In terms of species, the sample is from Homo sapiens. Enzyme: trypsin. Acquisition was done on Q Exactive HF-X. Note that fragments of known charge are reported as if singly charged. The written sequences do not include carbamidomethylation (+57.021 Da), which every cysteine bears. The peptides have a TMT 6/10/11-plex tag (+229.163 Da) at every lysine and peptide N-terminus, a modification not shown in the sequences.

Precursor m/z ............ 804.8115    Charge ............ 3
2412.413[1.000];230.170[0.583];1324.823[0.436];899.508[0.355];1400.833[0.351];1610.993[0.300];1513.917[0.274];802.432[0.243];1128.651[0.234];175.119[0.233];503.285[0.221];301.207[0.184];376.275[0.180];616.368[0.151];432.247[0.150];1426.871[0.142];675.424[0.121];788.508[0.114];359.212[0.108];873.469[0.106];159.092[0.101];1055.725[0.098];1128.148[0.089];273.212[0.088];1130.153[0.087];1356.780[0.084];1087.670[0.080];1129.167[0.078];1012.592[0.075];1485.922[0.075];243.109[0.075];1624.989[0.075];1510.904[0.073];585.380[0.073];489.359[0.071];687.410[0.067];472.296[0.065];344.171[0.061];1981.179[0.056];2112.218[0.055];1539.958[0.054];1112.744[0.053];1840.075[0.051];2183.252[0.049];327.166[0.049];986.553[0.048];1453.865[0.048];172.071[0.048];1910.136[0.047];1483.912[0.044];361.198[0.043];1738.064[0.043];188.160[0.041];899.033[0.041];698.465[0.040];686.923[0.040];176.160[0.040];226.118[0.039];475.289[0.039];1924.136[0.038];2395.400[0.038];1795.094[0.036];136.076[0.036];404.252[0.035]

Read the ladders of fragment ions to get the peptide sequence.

The precursor is at m/z 804.8115, its charge is 3+, and its neutral mass is 2411.413 Da.

The y ladder begins at 19.018 (water plus a proton) and is read from the C-terminus:
y1 175.119: +156.101 = R
y2 361.198: +186.079 = W
y ion 899.508: +538.310 = residues left unassigned
y ion 1012.592: +113.084 = L/I
y ion 1426.871: +414.279 = perhaps G + K(+229.16) (order unknown)
y ion 1539.958: +113.087 = L/I
y ion 1910.136: +370.178 = residues left unassigned
y ion 1981.179: +71.043 = A
y ion 2112.218: +131.039 = M
Between the last y ion and the whole peptide (MH+): 300.20 = A with the terminal +229.16

b-ion series, N-terminus onward, starting at 1.007 (a proton):
b1 301.207: +300.200 = A with the terminal +229.16
b2 432.247: +131.040 = M
b3 503.285: +71.038 = A
b4 616.368: +113.083 = L/I
b5 687.410: +71.042 = A
b6 802.432: +115.022 = D
b7 873.469: +71.037 = A
b8 986.553: +113.084 = L/I
b10 1400.833: +414.280 = perhaps G + K(+229.16) (order unknown)
b11 1513.917: +113.084 = L/I
b ion 1840.075: +326.158 = residues left unassigned

Given the precursor mass, the b ion at 1840.075 and the y ion at 361.198 break bonds that are 212.15 apart: perhaps L/I + V (order unknown)

Partial sequence: AMALADAL{414.280}L{326.158}{212.15}WR. Any L could be I.

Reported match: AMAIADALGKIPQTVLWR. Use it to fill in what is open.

Gap 414.280 -> GK[+229.1629] (414.279)
Gap 326.158 -> PQT (326.159)
Gap 212.15 -> VL (212.152)
Whole peptide: calculated 2411.413 Da, measured 2411.413.

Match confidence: 99%
Fragment ions: 159.092 (imm W), 175.119 (y1), 226.118 (internal-PQ), 230.170 (intact tag), 273.212 (a1), 301.207 (b1), 327.166 (internal-PQT), 344.171 (y2-17), 361.198 (y2), 404.252 (a2), 432.247 (b2), 475.289 (a3), 503.285 (b3), 616.368 (b4), 687.410 (b5), 802.432 (b6), 873.469 (b7), 899.033 (y14^2+), 899.508 (y7), 986.553 (b8), 1012.592 (y8), 1400.833 (b10), 1426.871 (y10), 1485.922 (a11), 1513.917 (b11), 1539.958 (y11), 1840.075 (b14), 1910.136 (y15), 1981.179 (y16), 2112.218 (y17), 2412.413 (prec)